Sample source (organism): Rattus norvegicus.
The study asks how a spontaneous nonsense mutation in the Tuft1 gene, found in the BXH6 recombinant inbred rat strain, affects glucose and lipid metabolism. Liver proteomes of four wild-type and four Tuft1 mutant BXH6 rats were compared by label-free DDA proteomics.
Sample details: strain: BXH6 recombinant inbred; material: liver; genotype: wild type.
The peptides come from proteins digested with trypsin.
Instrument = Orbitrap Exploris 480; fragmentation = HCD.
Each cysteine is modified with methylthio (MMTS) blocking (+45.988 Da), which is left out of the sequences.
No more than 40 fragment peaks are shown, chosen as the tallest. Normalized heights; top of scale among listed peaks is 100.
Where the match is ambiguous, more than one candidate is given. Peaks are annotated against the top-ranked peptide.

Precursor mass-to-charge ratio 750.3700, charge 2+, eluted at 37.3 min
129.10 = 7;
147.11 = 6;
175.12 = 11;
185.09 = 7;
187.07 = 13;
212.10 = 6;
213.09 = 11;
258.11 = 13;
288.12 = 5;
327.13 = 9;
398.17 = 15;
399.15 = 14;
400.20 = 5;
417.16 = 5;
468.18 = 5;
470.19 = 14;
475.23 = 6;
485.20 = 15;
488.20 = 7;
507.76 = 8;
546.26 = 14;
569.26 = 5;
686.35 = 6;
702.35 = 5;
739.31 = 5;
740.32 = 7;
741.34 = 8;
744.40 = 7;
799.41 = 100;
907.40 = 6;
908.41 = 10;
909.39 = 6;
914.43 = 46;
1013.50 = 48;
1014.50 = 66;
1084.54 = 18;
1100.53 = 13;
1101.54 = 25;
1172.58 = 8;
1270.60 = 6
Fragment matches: no assignments
Likeliest peptide: unassigned
Part of the spectrum fits: DPNASPGDAGEQAIR [z=2] - y1 = 175.12, b2 = 213.09, b3 = 327.13, b4 = 398.17, b5 = 485.20, y7 = 744.40, y10 = 1013.50, y11 = 1100.53